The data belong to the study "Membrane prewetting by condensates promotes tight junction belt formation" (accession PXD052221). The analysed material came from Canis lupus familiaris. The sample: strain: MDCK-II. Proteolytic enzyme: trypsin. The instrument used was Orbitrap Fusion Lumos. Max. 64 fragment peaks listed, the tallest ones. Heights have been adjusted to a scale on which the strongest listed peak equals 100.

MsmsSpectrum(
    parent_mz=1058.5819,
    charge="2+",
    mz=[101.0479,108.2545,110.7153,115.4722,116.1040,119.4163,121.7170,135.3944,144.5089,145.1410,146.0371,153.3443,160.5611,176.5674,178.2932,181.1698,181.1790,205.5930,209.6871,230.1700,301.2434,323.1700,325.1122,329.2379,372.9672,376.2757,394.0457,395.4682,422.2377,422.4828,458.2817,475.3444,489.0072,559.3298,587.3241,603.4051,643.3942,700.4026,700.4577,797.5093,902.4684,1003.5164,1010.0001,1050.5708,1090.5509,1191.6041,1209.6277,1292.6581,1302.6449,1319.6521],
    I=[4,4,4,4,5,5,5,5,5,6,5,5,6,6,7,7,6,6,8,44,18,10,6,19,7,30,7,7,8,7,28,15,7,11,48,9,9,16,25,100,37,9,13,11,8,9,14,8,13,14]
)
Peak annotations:
376.2757,y1+ +K(+229.16)
475.3444,y2+ +V
603.4051,y3+ +Q
700.4577,y4+ +P
797.5093,y5+ +P
329.2379,b1+ +(+229.16)-V
458.2817,b2+ +E
587.3241,b3+ +E
700.4026,b4+ +I
902.4684,b6+ +SD
1003.5164,b7+ +T
1090.5509,b8+ +S
1191.6041,b9+ +T
1319.6521,b10+ +Q
301.2434,a1+
559.3298,a3+
323.1700,internal QPP
422.2377,internal PPQV
230.1700,cleaved tag
What it could be:
1) (+229.16)-VEEISDTSTQPPQVK(+229.16), 99%
PTMs: a TMT 6/10/11-plex tag on the N-terminus and a TMT 6/10/11-plex tag on K15
Formula: C86[13C]8H156N20[15N]2O32
Monoisotopic mass: 2115.1465 Da
Residues the ladder does not order: S5-D6